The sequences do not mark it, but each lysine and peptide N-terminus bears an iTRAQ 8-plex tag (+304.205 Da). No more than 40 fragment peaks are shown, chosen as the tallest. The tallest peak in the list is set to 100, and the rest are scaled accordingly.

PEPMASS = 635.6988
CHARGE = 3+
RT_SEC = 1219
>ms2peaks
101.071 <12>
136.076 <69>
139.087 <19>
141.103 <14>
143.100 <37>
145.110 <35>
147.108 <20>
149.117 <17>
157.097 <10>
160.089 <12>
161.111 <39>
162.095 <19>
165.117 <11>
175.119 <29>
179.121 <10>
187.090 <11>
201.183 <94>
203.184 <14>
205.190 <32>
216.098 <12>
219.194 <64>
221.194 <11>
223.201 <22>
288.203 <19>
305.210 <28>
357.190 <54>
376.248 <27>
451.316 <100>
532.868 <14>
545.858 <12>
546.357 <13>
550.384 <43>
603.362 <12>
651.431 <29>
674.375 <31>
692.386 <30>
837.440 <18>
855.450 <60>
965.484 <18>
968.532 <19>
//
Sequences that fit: {"ATAGSYIASQTVK": 0.99}
Modifications: only the fixed ones
Elemental formula: C70[13C]14H141N21[15N]2O26
Theoretical neutral mass: 1904.0829 Da
Precursor neutral mass: 1904.075 Da
Order not shown by the fragments: T2-S5, A8-Q10
Peak identities: 101.071 is immonium Q; 136.076 is immonium Y; 216.098 is int. AGS; 305.210 is tag ion; 376.248 is b1; 451.316 is y1; 550.384 is y2; 651.431 is y3; 674.375 is b5-H2O; 692.386 is b5; 837.440 is b6-H2O; 855.450 is b6; 968.532 is b7

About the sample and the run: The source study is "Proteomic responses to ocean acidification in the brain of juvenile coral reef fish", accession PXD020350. organism=Acanthochromis polyacanthus. Proteolytic enzyme: trypsin. These spectra were measured on Q Exactive HF.